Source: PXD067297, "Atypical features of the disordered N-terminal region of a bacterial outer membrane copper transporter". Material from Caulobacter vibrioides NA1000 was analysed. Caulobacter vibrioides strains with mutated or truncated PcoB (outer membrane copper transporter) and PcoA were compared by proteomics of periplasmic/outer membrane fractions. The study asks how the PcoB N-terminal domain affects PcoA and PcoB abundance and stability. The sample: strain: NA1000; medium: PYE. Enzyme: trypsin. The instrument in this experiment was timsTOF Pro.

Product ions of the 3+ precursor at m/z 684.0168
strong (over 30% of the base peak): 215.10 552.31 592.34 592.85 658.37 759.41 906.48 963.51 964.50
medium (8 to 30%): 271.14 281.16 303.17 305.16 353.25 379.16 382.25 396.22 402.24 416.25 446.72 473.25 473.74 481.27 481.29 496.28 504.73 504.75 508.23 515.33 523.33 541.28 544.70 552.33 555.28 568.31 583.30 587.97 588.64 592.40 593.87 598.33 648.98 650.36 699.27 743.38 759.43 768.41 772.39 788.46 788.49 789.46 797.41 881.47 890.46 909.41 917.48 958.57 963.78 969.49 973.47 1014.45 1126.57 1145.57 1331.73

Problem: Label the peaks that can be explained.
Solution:
| m/z | ion |
|---|---|
| 303.17 | y(2) +QR |
| 402.24 | y(3) +V |
| 658.37 | y(5) +QQ |
| 759.41 | y(6) +T |
| 906.48 | y(7) +F |
| 963.51 | y(8) +G |
| 1126.57 | y(9) +Y |
| 890.46 | y(16)++ |
| 271.14 | b(3) +AQA |
| 552.31 | b(6) +PAL |
| 473.25 | y(8)-H2O++ |
| 473.74 | y(8)-NH3++ |
| 555.28 | y(9)-NH3++ |
| 583.30 | y(10)-H2O++ |
| 797.41 | y(14)-H2O++ |

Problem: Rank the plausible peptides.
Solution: AQAPALVDTGYGFTQQVQR
Posterior probability: 99%

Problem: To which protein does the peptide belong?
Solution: Signal peptidase I (CCNA_01629, A0A0H3C8K1), residues 140 to 158.

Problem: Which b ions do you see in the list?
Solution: b3 and b6.

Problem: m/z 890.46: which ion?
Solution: The peak at m/z 890.46 belongs to y(16)++, i.e. the last 16 residues (PALVDTGYGFTQQVQR), charge 2+.

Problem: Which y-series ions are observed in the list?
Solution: y2, y3, y5, y6, y7, y8, y9 and y16.